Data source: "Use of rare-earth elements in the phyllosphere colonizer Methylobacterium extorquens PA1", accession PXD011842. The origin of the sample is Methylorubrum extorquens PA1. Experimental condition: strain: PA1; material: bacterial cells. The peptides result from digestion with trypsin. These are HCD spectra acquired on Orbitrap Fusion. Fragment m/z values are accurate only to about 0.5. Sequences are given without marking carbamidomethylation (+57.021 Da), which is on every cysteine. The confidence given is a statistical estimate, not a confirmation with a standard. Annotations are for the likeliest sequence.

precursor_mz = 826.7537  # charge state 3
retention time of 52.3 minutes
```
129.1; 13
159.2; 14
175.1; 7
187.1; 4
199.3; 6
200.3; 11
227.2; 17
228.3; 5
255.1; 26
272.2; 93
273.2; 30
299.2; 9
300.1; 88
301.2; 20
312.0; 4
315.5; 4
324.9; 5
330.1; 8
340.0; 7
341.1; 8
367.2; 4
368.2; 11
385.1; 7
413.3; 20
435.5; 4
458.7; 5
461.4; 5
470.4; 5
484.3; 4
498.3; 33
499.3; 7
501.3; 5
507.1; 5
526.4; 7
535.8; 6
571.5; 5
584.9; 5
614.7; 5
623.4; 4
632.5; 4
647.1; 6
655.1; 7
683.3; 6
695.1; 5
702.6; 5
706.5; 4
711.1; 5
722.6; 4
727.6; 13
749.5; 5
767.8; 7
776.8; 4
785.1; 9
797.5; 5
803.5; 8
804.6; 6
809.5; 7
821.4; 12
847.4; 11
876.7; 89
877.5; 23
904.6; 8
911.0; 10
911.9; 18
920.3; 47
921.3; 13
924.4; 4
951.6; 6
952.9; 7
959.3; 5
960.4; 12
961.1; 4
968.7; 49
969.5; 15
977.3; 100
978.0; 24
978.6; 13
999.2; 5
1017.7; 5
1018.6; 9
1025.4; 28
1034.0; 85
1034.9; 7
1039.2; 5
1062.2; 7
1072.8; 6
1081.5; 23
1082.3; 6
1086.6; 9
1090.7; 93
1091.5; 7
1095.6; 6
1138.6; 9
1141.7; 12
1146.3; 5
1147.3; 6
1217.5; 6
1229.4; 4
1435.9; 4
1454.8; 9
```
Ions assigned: 1141.7 y9, 876.7 y16^2, 920.3 y17^2 +S, 977.3 y18^2 +N, 1034.0 y19^2 +L, 300.1 b2 +WI, 413.3 b3 +I, 526.4 b4 +L, 1025.4 b9, 129.1 y1-H2O, 911.0 y17-H2O^2, 623.4 b5-NH3, 272.2 a2, 498.3 a4, 727.6 y13^2 or b6, 1081.5 y20-NH3^2 or y20-H2O^2, 159.2 immonium W
Top hit: WIILNSPSNPSGAAYTRDEMKK
Assignment confidence: fairly confident, 90%
Elemental formula: C109H172N30O34S; Matched intensity: 46%; Backbone bonds with an ion: 7 of 21; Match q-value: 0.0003; Observed mass: 2477.239 Da